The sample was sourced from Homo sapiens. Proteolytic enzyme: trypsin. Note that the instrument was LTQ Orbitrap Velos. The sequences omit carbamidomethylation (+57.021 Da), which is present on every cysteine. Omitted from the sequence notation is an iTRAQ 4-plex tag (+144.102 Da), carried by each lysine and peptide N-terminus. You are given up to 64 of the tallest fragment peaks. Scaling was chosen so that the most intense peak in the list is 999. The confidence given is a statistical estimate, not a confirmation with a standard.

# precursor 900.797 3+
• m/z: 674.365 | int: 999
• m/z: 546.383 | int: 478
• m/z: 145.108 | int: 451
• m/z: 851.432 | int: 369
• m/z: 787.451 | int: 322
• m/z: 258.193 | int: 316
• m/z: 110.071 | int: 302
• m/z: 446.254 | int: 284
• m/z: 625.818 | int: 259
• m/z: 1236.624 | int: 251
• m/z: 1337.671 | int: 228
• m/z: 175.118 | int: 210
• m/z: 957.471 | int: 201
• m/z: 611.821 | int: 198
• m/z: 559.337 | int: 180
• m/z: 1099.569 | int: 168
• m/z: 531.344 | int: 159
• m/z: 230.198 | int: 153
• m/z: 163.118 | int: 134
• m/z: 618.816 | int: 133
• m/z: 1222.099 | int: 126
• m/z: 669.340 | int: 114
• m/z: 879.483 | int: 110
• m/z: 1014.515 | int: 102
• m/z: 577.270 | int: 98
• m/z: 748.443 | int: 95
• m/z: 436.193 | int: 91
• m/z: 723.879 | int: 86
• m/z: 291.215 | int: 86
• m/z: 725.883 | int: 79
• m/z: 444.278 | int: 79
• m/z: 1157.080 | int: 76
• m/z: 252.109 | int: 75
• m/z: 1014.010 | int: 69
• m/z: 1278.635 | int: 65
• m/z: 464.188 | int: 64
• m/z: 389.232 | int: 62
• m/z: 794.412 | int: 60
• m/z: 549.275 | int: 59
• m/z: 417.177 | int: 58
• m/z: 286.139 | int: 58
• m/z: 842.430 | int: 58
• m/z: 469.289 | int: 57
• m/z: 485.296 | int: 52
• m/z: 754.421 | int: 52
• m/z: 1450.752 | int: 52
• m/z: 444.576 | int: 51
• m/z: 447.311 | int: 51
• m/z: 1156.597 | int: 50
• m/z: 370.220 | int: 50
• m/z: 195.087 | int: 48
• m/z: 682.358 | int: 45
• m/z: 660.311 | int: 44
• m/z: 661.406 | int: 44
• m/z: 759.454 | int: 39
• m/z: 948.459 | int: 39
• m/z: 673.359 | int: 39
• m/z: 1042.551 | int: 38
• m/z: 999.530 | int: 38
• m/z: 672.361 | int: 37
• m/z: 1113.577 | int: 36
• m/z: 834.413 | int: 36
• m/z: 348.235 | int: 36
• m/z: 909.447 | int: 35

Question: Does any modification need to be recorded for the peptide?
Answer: The answer is no.

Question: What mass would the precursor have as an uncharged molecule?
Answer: 2699.369 Da, found by subtracting 1.00728 from the m/z and multiplying the difference by 3.

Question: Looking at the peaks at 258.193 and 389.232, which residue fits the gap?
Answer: Gap 131.039: methionine (M), residue mass 131.040.

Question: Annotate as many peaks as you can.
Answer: [(175.12, "y1"), (447.31, "y2"), (546.38, "y3"), (661.41, "y4"), (748.44, "y5"), (879.48, "y6"), (1042.55, "y7"), (1099.57, "y8"), (1236.62, "y9"), (618.82, "y9++"), (1337.67, "y10"), (669.34, "y10++"), (1450.75, "y11"), (725.88, "y11++"), (794.41, "y12++"), (851.43, "y14++"), (957.47, "y16++"), (1014.01, "y17++"), (1222.10, "y21++"), (258.19, "b1"), (389.23, "b2"), (446.25, "b3"), (559.34, "b4"), (674.37, "b5"), (787.45, "b6"), (999.53, "b8"), (1113.58, "b10"), (625.82, "b11++"), (682.36, "b12++"), (842.43, "y14-H2O++"), (948.46, "y16-H2O++"), (673.36, "b12-H2O++"), (723.88, "b13-H2O++"), (230.20, "a1"), (531.34, "a4"), (759.45, "a6"), (195.09, "int GH"), (252.11, "int GGH"), (286.14, "int GLD"), (417.18, "int MGLD"), (464.19, "int PDGGH"), (577.27, "int PDGGHL"), (110.07, "immonium H"), (145.11, "intact tag"), (1014.52, "y17++ isotope")]

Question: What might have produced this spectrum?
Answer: IMGLDLPDGGHLTHGYMSDVKR
Assignment confidence: 0.99
Next best: none

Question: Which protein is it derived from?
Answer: Serine hydroxymethyltransferase, mitochondrial (SHMT2, P34897), residues 161 to 182.

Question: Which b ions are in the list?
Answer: b1, b2, b3, b4, b5, b6, b8, b10, b11 and b12.

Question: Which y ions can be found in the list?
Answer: y1, y2, y3, y4, y5, y6, y7, y8, y9, y10, y11, y12, y14, y16, y17 and y21.